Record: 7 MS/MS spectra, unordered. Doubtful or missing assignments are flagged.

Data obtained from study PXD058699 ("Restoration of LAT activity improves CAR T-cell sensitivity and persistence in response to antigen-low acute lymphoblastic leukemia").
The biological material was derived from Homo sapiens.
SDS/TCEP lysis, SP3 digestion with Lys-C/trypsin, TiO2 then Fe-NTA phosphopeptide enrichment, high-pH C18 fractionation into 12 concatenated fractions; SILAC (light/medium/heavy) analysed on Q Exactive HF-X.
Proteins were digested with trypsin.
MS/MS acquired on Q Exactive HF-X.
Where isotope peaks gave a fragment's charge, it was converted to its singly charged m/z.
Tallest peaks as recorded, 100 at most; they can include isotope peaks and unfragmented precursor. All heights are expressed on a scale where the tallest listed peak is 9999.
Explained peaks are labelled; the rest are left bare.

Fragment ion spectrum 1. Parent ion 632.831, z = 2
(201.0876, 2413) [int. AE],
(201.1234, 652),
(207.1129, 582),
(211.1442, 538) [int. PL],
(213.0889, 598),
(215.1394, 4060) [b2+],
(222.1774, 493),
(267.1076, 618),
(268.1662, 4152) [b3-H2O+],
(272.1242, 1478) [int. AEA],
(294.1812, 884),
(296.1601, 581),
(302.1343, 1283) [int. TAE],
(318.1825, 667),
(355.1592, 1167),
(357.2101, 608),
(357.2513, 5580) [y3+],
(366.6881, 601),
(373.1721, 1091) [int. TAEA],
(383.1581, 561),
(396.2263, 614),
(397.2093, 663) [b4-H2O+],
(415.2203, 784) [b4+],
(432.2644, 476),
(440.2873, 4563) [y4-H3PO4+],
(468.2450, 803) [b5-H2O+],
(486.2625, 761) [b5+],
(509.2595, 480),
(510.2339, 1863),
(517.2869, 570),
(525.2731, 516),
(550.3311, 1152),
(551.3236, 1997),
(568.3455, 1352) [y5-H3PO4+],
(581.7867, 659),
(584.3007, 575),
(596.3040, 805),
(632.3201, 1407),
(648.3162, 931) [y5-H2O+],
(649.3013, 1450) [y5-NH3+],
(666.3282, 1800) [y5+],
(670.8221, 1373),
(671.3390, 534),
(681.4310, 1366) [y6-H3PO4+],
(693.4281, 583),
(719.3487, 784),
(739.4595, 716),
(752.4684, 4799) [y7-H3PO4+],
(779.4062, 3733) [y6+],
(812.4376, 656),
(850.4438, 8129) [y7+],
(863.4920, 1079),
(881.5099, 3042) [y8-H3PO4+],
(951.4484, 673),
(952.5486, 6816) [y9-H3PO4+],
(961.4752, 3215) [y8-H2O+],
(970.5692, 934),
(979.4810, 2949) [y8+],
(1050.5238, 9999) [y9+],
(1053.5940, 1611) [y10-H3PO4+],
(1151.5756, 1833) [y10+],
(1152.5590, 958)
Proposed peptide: LTAEAIQT(ph)PLK
Probability: 99%
Monoisotopic mass: 1263.6476 Da; Backbone bonds with an ion: 7 of 10; Source protein: Borealin (CDCA8, Q53HL2); Taxon: Homo sapiens

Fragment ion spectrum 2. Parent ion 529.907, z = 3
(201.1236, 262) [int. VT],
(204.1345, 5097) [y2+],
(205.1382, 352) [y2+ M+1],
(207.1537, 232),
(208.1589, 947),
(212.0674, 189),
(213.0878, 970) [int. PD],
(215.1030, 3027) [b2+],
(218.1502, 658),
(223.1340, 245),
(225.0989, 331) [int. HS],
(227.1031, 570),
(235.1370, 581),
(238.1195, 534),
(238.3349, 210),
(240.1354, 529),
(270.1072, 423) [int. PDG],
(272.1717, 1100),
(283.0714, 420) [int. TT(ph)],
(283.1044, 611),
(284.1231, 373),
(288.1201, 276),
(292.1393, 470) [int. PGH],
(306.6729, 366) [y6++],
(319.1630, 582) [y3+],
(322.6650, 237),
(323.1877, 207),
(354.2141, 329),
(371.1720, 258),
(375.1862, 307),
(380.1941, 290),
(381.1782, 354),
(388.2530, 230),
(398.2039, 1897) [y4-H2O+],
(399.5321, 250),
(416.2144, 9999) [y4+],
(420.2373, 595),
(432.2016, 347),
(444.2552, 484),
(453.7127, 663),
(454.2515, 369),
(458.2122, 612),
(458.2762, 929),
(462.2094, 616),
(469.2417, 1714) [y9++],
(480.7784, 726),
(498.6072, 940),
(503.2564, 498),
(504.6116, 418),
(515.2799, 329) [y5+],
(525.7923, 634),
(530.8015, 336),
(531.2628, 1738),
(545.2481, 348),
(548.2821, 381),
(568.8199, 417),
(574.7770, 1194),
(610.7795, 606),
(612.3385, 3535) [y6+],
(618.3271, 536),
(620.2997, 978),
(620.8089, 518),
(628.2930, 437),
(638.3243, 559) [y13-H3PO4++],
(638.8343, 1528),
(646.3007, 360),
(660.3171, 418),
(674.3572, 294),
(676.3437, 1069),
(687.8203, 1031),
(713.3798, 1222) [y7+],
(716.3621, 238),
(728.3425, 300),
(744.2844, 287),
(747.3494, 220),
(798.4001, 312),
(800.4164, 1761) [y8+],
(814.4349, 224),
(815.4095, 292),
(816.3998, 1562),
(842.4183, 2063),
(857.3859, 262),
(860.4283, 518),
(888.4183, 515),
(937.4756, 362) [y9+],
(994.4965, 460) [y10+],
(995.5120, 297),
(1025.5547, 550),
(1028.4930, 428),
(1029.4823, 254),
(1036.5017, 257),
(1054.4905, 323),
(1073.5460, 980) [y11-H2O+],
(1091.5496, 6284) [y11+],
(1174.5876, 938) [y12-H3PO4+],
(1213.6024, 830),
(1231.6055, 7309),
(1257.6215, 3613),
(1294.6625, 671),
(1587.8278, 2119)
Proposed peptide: DVTT(ph)PGHSTPVPDGK
Probability: 85%
Alternative assignments: DVT(ph)TPGHSTPVPDGK, probability 10%
The fragments leave the site open.
Monoisotopic mass: 1586.6978 Da; Backbone bonds with an ion: 11 of 14; Source protein: Mediator of RNA polymerase II transcription subunit 13-like (MED13L, Q71F56); Taxon: Homo sapiens

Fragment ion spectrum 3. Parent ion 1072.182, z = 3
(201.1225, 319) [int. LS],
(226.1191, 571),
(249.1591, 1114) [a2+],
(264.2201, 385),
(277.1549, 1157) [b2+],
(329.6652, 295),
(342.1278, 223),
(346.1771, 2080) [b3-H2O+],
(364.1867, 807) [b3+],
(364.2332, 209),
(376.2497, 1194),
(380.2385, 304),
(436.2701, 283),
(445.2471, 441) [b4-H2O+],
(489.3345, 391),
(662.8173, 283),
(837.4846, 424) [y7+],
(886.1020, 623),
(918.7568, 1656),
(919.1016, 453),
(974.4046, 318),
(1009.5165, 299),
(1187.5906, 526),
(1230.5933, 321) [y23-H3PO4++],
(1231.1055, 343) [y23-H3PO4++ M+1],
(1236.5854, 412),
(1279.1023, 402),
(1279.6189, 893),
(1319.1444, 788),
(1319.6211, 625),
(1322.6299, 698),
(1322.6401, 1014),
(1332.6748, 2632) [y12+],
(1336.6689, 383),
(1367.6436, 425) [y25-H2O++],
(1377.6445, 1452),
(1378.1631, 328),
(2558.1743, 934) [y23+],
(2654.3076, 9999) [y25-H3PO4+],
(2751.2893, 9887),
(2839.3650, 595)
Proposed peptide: YLSVPPSPNISTSESRS(ph)PPEGDTTLFLSR
Probability: 40%
Alternative assignments: YLSVPPS(ph)PNISTSESRSPPEGDTTLFLSR, probability 25%; YLSVPPSPNISTSES(ph)RSPPEGDTTLFLSR, probability 10%; YLSVPPSPNISTS(ph)ESRSPPEGDTTLFLSR, probability 5%
The fragments leave the site open.

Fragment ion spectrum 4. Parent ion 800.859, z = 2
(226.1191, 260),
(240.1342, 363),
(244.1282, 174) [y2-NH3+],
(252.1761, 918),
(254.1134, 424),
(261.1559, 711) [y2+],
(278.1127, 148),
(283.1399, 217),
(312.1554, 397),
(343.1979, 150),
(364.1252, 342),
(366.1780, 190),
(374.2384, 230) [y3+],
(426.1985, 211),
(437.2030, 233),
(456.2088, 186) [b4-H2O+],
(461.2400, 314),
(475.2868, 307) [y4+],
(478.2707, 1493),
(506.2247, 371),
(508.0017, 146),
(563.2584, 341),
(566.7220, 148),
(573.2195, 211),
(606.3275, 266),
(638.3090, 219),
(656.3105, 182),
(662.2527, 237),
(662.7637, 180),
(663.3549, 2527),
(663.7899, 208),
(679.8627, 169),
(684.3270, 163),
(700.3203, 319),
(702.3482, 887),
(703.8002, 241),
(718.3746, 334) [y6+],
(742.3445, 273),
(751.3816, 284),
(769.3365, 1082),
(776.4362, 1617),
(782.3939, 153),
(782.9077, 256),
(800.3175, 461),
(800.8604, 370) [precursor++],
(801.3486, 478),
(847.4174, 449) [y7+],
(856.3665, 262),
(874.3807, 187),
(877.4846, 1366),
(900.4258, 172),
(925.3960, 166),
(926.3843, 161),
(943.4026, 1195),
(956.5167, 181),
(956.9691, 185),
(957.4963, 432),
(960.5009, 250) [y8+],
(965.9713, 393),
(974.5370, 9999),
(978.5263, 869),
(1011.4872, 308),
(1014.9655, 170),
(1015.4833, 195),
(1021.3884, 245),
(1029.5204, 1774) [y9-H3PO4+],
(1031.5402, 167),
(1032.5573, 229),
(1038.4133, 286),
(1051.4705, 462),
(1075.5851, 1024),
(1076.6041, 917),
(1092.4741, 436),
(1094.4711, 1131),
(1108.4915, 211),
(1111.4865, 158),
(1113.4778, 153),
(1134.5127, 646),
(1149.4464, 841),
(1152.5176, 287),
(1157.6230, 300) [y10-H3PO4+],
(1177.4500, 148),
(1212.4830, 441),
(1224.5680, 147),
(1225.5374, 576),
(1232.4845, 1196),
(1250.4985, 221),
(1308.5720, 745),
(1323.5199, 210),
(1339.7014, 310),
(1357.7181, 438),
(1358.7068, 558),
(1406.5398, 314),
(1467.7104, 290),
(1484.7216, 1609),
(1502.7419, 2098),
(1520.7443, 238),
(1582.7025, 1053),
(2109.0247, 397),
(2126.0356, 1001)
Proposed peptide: ESEKS(ph)LENETLNK
Probability: 85%
Monoisotopic mass: 1599.7029 Da; Backbone bonds with an ion: 6 of 12; Source protein: Eukaryotic translation initiation factor 4B (EIF4B, P23588); Taxon: Homo sapiens

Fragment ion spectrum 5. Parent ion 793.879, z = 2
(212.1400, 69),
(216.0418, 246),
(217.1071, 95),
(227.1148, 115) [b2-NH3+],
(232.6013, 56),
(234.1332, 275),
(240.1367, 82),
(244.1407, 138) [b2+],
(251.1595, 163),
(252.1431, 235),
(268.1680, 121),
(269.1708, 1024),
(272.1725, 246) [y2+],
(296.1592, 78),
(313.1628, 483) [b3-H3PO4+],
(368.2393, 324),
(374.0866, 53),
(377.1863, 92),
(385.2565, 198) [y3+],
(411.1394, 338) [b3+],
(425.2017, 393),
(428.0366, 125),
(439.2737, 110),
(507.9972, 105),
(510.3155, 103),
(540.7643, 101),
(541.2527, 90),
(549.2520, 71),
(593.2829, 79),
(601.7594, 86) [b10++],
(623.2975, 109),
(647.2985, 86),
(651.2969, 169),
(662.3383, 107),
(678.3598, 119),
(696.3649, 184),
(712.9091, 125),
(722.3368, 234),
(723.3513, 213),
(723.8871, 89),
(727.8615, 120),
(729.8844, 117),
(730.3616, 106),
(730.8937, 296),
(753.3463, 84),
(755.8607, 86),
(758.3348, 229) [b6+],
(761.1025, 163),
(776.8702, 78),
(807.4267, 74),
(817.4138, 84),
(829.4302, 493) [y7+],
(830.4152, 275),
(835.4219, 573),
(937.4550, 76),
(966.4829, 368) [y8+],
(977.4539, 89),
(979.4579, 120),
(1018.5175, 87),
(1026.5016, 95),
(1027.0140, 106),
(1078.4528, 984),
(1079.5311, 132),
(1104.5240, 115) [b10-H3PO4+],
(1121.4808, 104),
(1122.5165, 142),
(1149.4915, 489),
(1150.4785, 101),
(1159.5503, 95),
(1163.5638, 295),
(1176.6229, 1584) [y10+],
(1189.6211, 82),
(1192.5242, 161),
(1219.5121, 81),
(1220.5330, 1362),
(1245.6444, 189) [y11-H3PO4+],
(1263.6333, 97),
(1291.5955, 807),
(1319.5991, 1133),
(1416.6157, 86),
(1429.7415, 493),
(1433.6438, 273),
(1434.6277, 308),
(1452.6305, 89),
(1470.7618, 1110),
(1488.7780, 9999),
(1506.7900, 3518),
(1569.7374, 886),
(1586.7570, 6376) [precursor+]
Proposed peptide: SRS(ph)PLHPMSEIPR
Probability: 90%
Monoisotopic mass: 1585.7436 Da; Backbone bonds with an ion: 6 of 12; Source protein: E3 ubiquitin-protein ligase RLIM (RLIM, Q9NVW2); Taxon: Homo sapiens

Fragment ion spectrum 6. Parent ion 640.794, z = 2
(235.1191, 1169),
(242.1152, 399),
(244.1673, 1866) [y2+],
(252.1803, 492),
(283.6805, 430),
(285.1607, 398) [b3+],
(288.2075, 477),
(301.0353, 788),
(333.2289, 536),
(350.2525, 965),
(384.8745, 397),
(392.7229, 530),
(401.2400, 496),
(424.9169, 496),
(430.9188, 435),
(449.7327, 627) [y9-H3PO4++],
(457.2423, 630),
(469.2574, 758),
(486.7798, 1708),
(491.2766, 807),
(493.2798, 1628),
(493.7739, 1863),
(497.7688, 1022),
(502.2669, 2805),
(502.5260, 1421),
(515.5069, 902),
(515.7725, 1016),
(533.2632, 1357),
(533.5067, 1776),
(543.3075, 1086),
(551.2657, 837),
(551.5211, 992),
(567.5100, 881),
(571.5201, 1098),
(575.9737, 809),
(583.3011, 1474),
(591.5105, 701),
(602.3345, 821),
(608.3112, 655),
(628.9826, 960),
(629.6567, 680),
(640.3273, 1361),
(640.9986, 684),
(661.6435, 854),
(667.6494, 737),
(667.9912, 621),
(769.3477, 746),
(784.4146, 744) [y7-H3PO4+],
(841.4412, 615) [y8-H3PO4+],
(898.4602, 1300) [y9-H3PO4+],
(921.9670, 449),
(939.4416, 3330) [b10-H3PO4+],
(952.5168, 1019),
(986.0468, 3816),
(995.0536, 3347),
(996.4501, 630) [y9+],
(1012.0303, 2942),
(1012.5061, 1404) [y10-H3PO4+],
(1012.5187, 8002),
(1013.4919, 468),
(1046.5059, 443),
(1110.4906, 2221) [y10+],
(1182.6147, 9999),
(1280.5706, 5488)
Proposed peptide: GINGGPSRMS(ph)PK
Probability: 70%
Alternative assignments: GINGGPS(ph)RMSPK, probability 20%
The fragments leave the site open.
Source protein: Ataxin-2-like protein (ATXN2L, Q8WWM7); Taxon: Homo sapiens

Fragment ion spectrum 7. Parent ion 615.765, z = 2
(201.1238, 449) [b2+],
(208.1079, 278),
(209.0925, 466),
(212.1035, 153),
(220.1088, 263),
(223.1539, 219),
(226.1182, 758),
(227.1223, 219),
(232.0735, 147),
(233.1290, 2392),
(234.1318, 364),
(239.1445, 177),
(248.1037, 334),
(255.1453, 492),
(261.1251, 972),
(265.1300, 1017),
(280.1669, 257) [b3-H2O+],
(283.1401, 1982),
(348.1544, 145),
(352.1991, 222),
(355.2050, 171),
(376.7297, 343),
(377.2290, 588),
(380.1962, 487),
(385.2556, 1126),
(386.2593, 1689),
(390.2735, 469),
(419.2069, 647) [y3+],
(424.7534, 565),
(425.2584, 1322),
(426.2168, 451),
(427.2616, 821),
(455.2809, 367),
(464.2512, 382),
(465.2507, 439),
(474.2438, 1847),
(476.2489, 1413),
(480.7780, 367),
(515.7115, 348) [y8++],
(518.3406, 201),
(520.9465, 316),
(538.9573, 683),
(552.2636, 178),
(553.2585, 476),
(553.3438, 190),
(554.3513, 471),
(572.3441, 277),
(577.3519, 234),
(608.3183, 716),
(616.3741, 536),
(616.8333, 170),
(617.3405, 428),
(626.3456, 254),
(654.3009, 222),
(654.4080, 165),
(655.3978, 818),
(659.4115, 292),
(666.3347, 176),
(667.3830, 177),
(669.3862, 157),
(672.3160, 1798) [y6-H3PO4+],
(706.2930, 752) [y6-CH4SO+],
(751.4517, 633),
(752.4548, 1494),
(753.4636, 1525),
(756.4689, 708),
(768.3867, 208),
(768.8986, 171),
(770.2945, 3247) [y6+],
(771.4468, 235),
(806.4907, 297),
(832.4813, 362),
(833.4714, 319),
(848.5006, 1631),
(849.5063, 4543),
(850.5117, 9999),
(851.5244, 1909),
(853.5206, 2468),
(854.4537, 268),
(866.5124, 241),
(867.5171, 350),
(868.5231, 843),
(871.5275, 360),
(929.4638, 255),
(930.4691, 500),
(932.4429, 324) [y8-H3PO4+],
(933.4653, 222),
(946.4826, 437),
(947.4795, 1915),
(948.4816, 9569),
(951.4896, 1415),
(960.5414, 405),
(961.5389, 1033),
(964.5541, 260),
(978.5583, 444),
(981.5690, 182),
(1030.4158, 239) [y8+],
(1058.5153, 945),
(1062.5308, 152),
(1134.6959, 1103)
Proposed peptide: LSPYPSS(ph)PM(ox)R
Probability: 70%
Alternative assignments: LSPYPS(ph)SPM(ox)R, probability 20%
The fragments leave the site open.
Source protein: WD repeat-containing protein 47 (WDR47, O94967); Taxon: Homo sapiens